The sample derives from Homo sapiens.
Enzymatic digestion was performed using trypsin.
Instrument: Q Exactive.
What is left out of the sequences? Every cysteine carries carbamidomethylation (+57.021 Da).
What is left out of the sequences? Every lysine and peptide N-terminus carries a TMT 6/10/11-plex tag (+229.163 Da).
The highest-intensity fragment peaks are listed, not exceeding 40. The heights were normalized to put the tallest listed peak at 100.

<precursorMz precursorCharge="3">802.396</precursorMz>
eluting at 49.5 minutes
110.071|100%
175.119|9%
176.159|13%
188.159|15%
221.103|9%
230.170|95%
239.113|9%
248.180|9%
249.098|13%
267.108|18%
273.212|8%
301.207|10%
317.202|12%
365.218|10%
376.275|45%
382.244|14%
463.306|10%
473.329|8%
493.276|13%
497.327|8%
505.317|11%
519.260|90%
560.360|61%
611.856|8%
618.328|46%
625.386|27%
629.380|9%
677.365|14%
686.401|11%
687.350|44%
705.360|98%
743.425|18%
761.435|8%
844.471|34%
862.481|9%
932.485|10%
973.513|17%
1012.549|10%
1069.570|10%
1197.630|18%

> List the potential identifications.
SSDVSPPLGQHETGGS[Phospho]PSK
Probability correct: 95%

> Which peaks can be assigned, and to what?
immonium H 110.071
b5 705.360
cleaved tag 230.170
b3 519.260
y3 560.360
b4 618.328
y1 376.275
b5-H2O 687.350
y7-H3PO4 844.471
internal-HE 267.108
b10 1197.630
y6-H3PO4 743.425
y8-H3PO4 973.513
a5 677.365
internal-HE-H2O 249.098
internal-PPLGQ 493.276
b1 317.202
y5-H3PO4 686.401
y2 463.306
b8 1012.549
b9 1069.570
internal-PPLG 365.218
y4-H3PO4 629.380
internal-HE-CO 239.113

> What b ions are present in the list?
b1, b3, b4, b5, b8, b9 and b10.